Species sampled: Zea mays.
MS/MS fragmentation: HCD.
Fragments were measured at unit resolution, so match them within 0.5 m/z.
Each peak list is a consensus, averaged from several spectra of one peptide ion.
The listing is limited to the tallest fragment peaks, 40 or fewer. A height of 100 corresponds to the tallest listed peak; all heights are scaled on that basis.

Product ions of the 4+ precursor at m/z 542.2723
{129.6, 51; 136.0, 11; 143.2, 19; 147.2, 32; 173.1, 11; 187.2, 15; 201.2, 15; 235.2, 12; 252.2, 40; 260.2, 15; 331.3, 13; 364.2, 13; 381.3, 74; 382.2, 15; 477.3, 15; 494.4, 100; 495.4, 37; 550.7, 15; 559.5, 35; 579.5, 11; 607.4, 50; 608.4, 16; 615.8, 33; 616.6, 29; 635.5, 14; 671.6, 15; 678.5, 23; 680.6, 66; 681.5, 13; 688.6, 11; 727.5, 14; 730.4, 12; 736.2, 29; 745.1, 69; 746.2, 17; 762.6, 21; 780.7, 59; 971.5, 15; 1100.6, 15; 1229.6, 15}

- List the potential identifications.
  NHEILAEEIQERDEEALK, 99%

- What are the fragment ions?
  147.2 (y1), 235.2 (b2-NH3), 252.2 (b2), 260.2 (y2), 331.3 (y3), 364.2 (b3-NH3), 381.3 (b3), 382.2 (b3+i), 477.3 (b4-NH3), 494.4 (b4), 495.4 (b4+i), 559.5 (y9^2), 579.5 (a5), 607.4 (b5), 608.4 (b5+i), 615.8 (y10^2), 671.6 (y11-H2O^2), 678.5 (b6), 680.6 (y11^2), 736.2 (y12-H2O^2), 745.1 (y12^2), 780.7 (y13^2), 971.5 (y8-H2O), 1100.6 (y9-NH3)